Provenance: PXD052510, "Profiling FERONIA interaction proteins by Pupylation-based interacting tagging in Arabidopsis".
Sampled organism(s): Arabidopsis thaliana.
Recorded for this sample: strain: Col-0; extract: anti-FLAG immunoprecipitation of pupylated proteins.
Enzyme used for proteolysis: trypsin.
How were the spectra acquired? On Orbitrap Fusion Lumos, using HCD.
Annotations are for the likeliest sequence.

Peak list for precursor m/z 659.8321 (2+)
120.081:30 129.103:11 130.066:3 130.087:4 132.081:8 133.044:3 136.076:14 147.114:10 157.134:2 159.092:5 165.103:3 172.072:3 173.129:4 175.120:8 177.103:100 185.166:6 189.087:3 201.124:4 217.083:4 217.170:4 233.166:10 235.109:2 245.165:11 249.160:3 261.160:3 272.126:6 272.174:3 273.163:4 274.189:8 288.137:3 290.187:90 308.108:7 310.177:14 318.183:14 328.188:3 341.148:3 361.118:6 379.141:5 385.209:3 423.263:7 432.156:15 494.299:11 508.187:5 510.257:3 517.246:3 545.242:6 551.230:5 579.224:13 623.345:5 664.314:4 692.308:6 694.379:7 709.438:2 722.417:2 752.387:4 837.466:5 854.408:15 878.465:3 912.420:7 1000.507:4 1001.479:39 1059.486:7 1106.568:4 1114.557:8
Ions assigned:
- 147.114: y1
- 310.177: y2
- 423.263: y3
- 494.299: y4
- 623.345: y5
- 694.379: y6
- 854.408: y7
- 1001.479: y8
- 1114.557: y9
- 318.183: b2
- 129.103: y1-H2O
- 130.087: y1-NH3
- 177.103: a1
- 290.187: a2
- 233.166: internal-LF-CO
- 261.160: internal-LF
- 272.126: internal-AEA
- 308.108: internal-FC(cam)
- 361.118: internal-C(cam)AE
- 385.209: internal-AEAI
- 432.156: internal-C(cam)AEA
- 508.187: internal-FC(cam)AE
- 120.081: imm F
- 133.044: imm C(cam)
- 136.076: imm Y
Peptide matches:
#1 (cam)-FLFC(cam)AEAIYK [85%]
PTMs: carbamidomethylation on the N-terminus and carbamidomethylation on C4
Theoretical neutral mass: 1317.6427 Da
Mass error: +5.2 ppm
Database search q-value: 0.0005
Order not fixed by the main ion series: none